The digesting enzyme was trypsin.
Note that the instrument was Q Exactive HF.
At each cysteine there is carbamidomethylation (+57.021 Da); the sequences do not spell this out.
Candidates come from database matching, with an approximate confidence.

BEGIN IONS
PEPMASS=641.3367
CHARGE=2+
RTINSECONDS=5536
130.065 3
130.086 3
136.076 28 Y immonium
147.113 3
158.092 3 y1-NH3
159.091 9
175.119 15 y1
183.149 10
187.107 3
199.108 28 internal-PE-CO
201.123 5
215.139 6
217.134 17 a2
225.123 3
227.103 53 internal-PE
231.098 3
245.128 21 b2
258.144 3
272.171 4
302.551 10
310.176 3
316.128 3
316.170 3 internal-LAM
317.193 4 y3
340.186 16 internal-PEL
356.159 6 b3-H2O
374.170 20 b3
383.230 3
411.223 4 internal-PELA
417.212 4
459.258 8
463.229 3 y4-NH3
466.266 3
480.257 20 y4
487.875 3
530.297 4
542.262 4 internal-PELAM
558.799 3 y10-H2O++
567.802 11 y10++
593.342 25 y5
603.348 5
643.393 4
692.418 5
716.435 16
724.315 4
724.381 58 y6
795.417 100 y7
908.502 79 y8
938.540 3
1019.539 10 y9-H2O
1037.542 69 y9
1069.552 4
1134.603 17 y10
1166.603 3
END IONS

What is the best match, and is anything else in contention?
FPELAMIYAAR (confidence 99%)

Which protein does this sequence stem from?
Omega-amidase NIT2 (KK1_047234, A0A151QPD7), residues 193 to 203.

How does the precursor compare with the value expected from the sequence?
The expected m/z is 641.3366, making the error +0.1 ppm.

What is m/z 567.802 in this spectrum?
The signal at m/z 567.802 corresponds to y10++, namely the last 10 residues (PELAMIYAAR), charge 2+.